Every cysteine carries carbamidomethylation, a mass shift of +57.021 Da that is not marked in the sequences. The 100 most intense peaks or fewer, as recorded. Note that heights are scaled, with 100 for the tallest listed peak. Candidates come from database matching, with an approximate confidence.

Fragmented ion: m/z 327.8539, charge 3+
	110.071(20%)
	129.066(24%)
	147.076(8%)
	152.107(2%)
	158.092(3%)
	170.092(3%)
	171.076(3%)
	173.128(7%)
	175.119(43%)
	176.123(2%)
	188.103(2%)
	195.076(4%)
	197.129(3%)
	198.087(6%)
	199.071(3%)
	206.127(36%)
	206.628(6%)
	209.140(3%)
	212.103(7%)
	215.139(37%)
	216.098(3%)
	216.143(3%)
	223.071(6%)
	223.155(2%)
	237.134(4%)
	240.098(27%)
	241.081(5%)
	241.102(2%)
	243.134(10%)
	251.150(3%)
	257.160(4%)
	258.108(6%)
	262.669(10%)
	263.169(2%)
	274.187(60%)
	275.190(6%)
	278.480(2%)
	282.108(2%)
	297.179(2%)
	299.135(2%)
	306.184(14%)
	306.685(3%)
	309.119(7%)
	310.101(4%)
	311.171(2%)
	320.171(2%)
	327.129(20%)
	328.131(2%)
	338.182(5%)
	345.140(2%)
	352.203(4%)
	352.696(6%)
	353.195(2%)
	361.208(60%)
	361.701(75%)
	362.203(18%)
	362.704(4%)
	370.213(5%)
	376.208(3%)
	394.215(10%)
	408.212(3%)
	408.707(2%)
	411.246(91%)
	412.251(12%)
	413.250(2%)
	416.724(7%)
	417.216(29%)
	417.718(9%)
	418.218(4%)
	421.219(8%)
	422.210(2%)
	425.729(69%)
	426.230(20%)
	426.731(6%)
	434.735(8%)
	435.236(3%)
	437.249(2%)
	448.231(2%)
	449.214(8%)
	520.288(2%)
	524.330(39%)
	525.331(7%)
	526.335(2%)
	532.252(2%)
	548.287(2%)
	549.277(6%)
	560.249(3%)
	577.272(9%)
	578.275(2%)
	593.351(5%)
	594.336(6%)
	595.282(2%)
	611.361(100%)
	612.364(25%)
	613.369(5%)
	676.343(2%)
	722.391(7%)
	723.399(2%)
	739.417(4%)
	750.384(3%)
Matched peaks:
- y1 +R, 175.119
- y2 +V, 274.187
- y3 +H, 411.246
- y3++, 206.127
- y4 +L, 524.330
- y4++, 262.669
- y5 +S, 611.361
- y5++, 306.184
- y6 +Q, 739.417
- y6++, 370.213
- y7++ +E, 434.735
- b2 +LE, 243.134
- y1-NH3, 158.092
- y2-NH3, 257.160
- y3-NH3, 394.215
- y5-H2O, 593.351
- y5-NH3, 594.336
- y5-H2O++, 297.179
- y6-NH3, 722.391
- y6-H2O++, 361.208
- y6-NH3++, 361.701
- y7-H2O++, 425.729
- a2, 215.139
- int. QS-CO, 188.103
- int. QS-H2O, 198.087
- int. HV-CO, 209.140
- int. QS, 216.098
- int. LH-CO, 223.155
- int. HV, 237.134
- int. EQ-H2O, 240.098
- int. LH, 251.150
- int. EQ, 258.108
- int. SLH-H2O, 320.171
- int. EQS-H2O, 327.129
- int. SLH, 338.182
- int. EQS, 345.140
- int. SLHV, 437.249
- imm. H, 110.071
- y1 isotope, 176.123
- y3++ isotope, 206.628
- a2 isotope, 216.143
- int. EQ-H2O isotope, 241.102
- y4++ isotope, 263.169
- y2 isotope, 275.190
- y5++ isotope, 306.685
- int. EQS-H2O isotope, 328.131
- y6-NH3++ isotope, 362.203
- y6-NH3++ 2nd isotope, 362.704
- y3 isotope, 412.251
- y3 2nd isotope, 413.250
- y7-H2O++ isotope, 426.230
- y7-H2O++ 2nd isotope, 426.731
- y7++ isotope, 435.236
- y4 isotope, 525.331
- y4 2nd isotope, 526.335
- y5 isotope, 612.364
- y5 2nd isotope, 613.369
- y6-NH3 isotope, 723.399
Best hit: LEQSLHVR
Est. probability: 99%
Theoretical neutral mass: 980.5403 Da
Mass error: -0.5 ppm
Source protein: Ret finger protein-like 4B (RFPL4B, Q6ZWI9)
Taxon: Homo sapiens
Observed mass: 980.540 Da

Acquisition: Origin (species): Homo sapiens. Enzyme: trypsin. Peptides were fragmented with HCD.